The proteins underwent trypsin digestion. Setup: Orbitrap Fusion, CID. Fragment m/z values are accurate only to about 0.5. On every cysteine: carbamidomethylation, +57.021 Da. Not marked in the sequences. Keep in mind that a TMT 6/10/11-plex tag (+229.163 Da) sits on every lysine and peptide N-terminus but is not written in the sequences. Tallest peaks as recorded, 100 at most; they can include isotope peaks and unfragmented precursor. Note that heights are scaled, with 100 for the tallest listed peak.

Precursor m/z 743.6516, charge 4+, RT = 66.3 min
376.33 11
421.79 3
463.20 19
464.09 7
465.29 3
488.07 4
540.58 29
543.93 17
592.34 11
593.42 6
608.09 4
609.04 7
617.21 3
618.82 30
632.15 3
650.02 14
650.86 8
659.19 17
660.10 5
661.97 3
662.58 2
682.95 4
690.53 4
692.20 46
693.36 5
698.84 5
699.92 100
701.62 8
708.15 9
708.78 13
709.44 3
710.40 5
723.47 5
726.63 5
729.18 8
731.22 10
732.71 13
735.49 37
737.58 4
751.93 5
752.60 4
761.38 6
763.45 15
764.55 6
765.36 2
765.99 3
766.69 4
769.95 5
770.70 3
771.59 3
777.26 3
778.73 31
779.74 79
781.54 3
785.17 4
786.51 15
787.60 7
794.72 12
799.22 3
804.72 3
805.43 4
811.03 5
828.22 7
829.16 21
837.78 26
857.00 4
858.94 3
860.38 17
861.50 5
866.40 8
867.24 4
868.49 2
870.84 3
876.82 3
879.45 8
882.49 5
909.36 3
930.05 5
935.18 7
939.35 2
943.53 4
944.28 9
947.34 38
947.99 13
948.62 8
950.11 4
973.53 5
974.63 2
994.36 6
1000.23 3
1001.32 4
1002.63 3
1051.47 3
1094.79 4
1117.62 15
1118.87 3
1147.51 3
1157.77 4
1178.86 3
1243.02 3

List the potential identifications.
GEFVTPLLETVSSFRPNEFESK
Confidence: confident
Could also be: nothing close

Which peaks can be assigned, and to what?
y1 at 376.33, y2 at 463.20, y2+i at 464.09, y7^2 at 540.58, b8^2 at 543.93, y3 at 592.34, y3+i at 593.42, y8^2 at 618.82, y9^2 at 692.20, b11^2 at 708.78, y10^2 or a5 at 735.49, b5 at 763.45, b5+i at 764.55, y11^2 at 778.73, b13-H2O^2 at 786.51, b6 at 860.38, b6+i at 861.50, y13^2 at 879.45, b15^2 at 947.34, b7 at 973.53, b7+i at 974.63

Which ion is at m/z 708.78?
The ion observed at m/z 708.78 is b11^2. It represents the first 11 residues (GEFVTPLLETV), charge 2+.